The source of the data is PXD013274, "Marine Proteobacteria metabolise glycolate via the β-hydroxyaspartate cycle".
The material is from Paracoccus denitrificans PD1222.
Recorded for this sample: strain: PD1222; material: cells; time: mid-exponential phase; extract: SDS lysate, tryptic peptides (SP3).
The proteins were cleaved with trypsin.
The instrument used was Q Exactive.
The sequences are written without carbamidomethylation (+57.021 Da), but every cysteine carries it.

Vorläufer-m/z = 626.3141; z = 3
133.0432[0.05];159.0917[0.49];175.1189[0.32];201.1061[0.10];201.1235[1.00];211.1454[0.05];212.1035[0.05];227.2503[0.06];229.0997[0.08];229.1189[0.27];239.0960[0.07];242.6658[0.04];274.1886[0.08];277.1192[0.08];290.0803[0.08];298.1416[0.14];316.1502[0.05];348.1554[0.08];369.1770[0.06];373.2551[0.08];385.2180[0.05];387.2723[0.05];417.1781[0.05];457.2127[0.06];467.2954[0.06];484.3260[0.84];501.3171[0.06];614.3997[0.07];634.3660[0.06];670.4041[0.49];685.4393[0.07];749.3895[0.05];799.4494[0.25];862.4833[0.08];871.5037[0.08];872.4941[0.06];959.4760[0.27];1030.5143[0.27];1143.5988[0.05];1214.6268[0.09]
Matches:
1. DLSAFEALACEWPLVR, very strong, 99%
PTMs: only the fixed ones
Elemental formula: C85H129N21O25S
Precursor error: +0.8 ppm
Share of listed intensity explained: 82%
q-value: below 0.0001
Stretches of unproven order: D1-L2, A4-E6
Peak assignments: C(cam) immonium (133.0432); W immonium (159.0917); y1 (175.1189); a2 (201.1235); internal PL (211.1454); b2 (229.1189); y4²⁺ (242.6658); y2 (274.1886); internal FE (277.1192); internal CE (290.0803); b3-H2O (298.1416); b3 (316.1502); internal AFE (348.1554); b4-H2O (369.1770); y3 (387.2723); y4-NH3 (467.2954); y4 (484.3260); y5 (670.4041); y6 (799.4494); y7 (959.4760); y8 (1030.5143); y9 (1143.5988); y10 (1214.6268)
Further peaks fit a co-eluting peptide: NGIHIVDLTQTVPMLDAALQVVR [z=4] - y3 (373.2551); y4 (501.3171); y5 (614.3997); b6 (634.3660); y6 (685.4393); b7 (749.3895); b8 (862.4833); y8 (871.5037)